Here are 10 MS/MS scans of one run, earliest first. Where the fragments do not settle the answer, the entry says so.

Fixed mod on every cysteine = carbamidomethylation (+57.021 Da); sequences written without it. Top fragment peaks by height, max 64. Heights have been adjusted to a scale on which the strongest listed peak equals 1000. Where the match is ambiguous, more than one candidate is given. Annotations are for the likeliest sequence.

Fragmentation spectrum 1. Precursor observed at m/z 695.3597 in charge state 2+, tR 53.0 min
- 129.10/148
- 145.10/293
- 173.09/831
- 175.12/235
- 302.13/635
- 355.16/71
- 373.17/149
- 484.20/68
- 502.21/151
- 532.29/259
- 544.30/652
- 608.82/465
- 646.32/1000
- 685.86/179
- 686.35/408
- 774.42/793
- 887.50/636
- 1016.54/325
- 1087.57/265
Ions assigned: -
Peptide candidates: no peptide assigned
Neutral mass: 1388.705 Da

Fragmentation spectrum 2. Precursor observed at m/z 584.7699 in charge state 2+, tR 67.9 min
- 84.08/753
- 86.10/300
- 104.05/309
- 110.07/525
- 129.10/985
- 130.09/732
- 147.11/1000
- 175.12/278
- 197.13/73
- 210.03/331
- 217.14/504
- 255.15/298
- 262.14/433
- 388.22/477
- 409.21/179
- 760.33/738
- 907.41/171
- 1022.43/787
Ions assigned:
- imm. K-NH3, 84.08
- imm. L/I, 86.10
- imm. M, 104.05
- y1-H2O, 129.10
- y1-NH3, 130.09
- y1, 147.11
- a2, 217.14
- y2, 262.14
- y3, 409.21
- b6, 760.33
- b8, 1022.43
Peptide candidates:
* MLERDDFDK: 0.80
Neutral mass: 1167.525 Da

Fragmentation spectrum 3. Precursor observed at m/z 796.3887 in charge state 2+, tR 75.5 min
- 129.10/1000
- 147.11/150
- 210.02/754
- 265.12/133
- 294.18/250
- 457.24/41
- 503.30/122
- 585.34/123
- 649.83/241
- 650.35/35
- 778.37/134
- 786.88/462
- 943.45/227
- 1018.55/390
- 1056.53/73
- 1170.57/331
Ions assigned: -
Peptide candidates: unknown
Neutral mass: 1590.763 Da

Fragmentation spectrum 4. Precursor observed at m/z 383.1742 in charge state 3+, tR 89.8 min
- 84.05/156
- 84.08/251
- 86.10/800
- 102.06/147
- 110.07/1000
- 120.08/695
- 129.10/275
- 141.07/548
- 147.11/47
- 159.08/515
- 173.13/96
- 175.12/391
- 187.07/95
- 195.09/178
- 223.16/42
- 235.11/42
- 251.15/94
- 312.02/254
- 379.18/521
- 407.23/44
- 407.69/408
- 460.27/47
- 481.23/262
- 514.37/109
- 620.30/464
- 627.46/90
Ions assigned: -
Peptide candidates: unassigned
Neutral mass: 1146.501 Da

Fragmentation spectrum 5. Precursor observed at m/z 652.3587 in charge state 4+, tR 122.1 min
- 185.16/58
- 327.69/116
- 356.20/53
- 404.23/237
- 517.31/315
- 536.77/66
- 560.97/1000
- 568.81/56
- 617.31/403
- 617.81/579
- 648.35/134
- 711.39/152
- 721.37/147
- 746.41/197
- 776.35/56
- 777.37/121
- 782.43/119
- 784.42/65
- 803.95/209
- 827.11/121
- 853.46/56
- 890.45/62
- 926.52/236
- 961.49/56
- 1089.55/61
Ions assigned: -
Peptide candidates: no peptide assigned
Neutral mass: 2605.406 Da

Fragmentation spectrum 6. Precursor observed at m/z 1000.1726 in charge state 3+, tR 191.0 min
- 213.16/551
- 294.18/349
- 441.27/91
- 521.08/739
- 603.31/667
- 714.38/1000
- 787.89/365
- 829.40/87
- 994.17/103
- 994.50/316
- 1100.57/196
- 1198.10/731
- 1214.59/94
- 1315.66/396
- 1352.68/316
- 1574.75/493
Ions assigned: -
Peptide candidates: unknown
Neutral mass: 2997.496 Da

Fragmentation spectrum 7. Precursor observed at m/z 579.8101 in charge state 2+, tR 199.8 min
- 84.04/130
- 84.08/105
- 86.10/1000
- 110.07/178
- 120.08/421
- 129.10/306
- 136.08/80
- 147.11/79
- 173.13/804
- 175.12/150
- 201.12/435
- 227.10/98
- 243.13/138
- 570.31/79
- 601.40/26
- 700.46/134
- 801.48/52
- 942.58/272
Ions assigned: -
Peptide candidates: not identified
Neutral mass: 1157.606 Da

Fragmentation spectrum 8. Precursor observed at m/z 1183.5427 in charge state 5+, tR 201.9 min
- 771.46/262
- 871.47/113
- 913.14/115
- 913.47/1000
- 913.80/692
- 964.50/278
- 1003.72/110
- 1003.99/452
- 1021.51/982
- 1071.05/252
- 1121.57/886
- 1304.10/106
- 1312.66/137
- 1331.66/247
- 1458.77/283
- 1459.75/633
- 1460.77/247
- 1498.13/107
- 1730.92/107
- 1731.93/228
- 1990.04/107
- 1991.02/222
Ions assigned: -
Peptide candidates: no confident match
Neutral mass: 5912.677 Da

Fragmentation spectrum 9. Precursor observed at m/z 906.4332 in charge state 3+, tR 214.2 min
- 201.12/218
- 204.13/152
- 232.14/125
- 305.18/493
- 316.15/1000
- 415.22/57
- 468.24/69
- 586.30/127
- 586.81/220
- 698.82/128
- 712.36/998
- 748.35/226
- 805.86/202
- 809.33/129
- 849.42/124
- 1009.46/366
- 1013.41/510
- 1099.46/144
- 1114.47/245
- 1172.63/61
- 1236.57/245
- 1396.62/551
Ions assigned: -
Peptide candidates: no peptide assigned
Neutral mass: 2716.278 Da

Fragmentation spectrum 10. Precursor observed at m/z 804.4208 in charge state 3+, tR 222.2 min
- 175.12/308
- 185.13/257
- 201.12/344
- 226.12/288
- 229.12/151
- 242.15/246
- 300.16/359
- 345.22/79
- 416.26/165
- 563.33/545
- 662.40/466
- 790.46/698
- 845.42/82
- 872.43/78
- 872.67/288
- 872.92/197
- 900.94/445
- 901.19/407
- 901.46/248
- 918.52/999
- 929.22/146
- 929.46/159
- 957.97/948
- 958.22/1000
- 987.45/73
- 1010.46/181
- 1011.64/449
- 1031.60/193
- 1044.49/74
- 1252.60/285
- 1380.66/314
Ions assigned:
- y1, 175.12
- b3-H2O, 226.12
- internal QI, 242.15
- internal IGE, 300.16
- y3, 345.22
- y4, 416.26
- y5, 563.33
- y6, 662.40
- y7, 790.46
- y8, 918.52
- b10, 1010.46
- y9, 1031.60
- b12, 1252.60
- b13, 1380.66
Peptide candidates:
* ATAVACHIGELEQIQQVFAGIR: 0.75
* ATAVACHIGELEQIQQVFGAIR: 0.15
More than one peptide fits the precursor and some of the fragments.
Neutral mass: 2410.241 Da

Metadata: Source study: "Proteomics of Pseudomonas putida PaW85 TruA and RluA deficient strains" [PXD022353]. Organism(s): Pseudomonas putida KT2440. Sample details: strain: PaW85 (KT2440 isogenic); material: whole cells; genotype: rluA deletion; medium: M9 glucose + casamino acids; time: mid-log phase. Proteolysis was carried out with trypsin. Instrument used: LTQ Orbitrap XL.